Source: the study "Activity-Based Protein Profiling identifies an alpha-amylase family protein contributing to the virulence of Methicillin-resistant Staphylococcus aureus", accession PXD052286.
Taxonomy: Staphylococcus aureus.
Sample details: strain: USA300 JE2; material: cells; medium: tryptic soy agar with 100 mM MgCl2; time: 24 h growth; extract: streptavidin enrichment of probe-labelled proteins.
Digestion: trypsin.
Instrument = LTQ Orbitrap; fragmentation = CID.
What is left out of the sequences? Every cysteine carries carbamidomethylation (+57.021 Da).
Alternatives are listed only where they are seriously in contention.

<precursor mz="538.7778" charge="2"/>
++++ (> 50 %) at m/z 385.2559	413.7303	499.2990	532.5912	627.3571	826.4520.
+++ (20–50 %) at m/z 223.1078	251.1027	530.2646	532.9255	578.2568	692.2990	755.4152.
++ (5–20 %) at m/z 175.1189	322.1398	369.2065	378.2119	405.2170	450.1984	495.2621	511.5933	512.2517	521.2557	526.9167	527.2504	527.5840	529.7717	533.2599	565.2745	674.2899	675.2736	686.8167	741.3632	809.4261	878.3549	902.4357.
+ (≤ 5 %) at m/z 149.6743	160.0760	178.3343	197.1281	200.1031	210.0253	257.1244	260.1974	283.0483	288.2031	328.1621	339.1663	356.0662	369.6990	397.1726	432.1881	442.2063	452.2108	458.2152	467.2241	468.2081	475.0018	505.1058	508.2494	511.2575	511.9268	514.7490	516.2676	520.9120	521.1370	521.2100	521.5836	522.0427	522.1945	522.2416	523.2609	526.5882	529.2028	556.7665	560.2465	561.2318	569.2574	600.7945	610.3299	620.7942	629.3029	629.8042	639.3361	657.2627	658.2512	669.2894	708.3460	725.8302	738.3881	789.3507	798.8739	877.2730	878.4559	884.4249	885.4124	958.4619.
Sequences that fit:
1. SYAQQNPLR: 0.99
Mods: none; Monoisotopic mass: 1075.5411 Da; Mass error: -0.0 ppm; Explained intensity: 71%; Backbone bonds with an ion: 8 of 8; Order not fixed by the main ion series: none
Matched peaks: 175.12 (y1), 200.10 (int(AQ)), 223.11 (a2), 251.10 (b2), 257.12 (int(QQ)), 288.20 (y2), 322.14 (b3), 328.16 (int(AQQ)), 369.70 (y6-NH3++), 378.21 (y6++), 385.26 (y3), 405.22 (y7-NH3++), 413.73 (y7++), 432.19 (b4-H2O), 442.21 (int(AQQN)), 450.20 (b4), 495.26 (y8++), 499.30 (y4), 529.77 (p-H2O++), 530.26 (p-NH3++), 560.25 (b5-H2O), 561.23 (b5-NH3), 578.26 (b5), 610.33 (y5-NH3), 627.36 (y5), 674.29 (b6-H2O), 675.27 (b6-NH3), 692.30 (b6), 738.39 (y6-NH3), 755.42 (y6), 789.35 (b7), 809.43 (y7-NH3), 826.45 (y7), 884.42 (b8-H2O), 885.41 (b8-NH3), 902.44 (b8)